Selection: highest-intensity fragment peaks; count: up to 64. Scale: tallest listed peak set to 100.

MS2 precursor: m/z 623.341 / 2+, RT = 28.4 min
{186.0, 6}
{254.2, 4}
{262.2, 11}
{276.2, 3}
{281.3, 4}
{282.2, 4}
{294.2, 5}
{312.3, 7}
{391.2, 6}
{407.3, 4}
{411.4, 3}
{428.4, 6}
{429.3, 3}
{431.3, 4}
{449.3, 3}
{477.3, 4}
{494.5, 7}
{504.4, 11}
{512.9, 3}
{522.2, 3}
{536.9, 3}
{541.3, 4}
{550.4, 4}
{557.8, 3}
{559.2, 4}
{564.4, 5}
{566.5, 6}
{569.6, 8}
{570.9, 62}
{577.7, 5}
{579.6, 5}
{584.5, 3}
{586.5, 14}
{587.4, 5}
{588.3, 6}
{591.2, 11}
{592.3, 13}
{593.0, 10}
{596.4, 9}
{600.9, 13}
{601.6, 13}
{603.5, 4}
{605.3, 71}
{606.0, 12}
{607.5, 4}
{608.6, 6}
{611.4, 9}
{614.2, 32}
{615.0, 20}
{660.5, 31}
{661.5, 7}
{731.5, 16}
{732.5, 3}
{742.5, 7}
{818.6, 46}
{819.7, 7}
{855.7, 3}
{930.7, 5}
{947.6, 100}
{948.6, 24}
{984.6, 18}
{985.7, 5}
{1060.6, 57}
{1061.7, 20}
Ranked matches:
1. [Carbamidomethyl]-KLESAGVIESR (favoured)
2. K[Carbamidomethyl]LESAGVIESR (outside chance)
The fragments leave the site open.
From protein: Global transcriptional regulator CodY (codY, A6QGF5) | Residues: 223-233 | Measured neutral mass: 1244.667 Da
Fragment ions (top candidate): 262.2 -> y2, 391.2 -> y3, 504.4 -> y4, 603.5 -> y5, 660.5 -> y6, 731.5 -> y7, 818.6 -> y8, 947.6 -> y9, 1060.6 -> y10, 428.4 -> b3, 586.5 -> b5, 742.5 -> b7, 984.6 -> b9, 281.3 -> b2-18, 282.2 -> b2-17, 411.4 -> b3-17, 614.2 -> prec-18^2+, 587.4 -> b5 isotope, 661.5 -> y6 isotope, 732.5 -> y7 isotope, 819.7 -> y8 isotope, 948.6 -> y9 isotope, 985.7 -> b9 isotope, 1061.7 -> y10 isotope

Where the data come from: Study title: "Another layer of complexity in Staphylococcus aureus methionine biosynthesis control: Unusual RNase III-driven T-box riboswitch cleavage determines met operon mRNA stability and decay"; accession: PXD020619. The sample was taken from Staphylococcus aureus subsp. aureus str. Newman. Sample conditions: strain: Newman; material: cells; medium: chemically defined medium without methionine; treatment: methionine addition after methionine deprivation; dose: 10 mM methionine; time: 60 min after methionine addition; method: Orbitrap Elite, label-free. For digestion, trypsin was used. The experiment used CID for fragmentation. Expect fragment mass errors of up to 0.5 m/z.